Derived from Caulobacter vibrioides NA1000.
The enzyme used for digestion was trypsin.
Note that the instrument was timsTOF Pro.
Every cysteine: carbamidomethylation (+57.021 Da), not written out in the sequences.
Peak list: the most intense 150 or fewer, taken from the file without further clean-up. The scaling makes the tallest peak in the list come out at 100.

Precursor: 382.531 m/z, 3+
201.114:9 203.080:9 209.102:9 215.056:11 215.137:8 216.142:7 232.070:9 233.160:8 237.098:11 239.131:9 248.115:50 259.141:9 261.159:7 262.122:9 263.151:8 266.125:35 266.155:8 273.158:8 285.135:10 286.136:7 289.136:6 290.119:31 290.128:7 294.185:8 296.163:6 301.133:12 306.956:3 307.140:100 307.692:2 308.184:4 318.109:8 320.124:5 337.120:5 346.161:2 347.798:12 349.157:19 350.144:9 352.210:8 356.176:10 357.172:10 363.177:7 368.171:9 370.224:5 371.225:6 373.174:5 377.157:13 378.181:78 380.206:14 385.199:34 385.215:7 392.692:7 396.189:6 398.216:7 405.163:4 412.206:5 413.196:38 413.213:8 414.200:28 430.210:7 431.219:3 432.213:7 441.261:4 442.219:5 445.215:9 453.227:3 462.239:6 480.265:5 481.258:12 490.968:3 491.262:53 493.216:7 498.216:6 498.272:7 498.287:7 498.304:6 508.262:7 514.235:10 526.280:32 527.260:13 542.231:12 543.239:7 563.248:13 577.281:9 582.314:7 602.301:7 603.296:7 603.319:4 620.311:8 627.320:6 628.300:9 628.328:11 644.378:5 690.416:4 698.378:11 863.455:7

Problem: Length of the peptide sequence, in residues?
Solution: The peptide is 10 residues long.

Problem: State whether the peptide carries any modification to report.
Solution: The answer is no.

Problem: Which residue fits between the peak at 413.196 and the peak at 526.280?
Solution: The step is 113.084; leucine or isoleucine (L/I) has residue mass 113.084 and matches it.

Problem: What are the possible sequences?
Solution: GAHFIELACK 99%

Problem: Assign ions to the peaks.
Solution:
307.140 y2
378.181 y3
491.262 y4
620.311 y5
266.125 b3
413.196 b4
526.280 b5
289.136 y2-H2O
290.119 y2-NH3
602.301 y5-H2O
432.213 y7-NH3(2+)
248.115 b3-H2O
508.262 b5-H2O
385.199 a4
498.287 a5
209.102 internal-AH
261.159 internal-FI
285.135 internal-HF
527.260 internal-HFIE

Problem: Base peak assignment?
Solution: The ion y2 gives the peak at m/z 307.140; it corresponds to the last 2 residues (CK), charge 1+.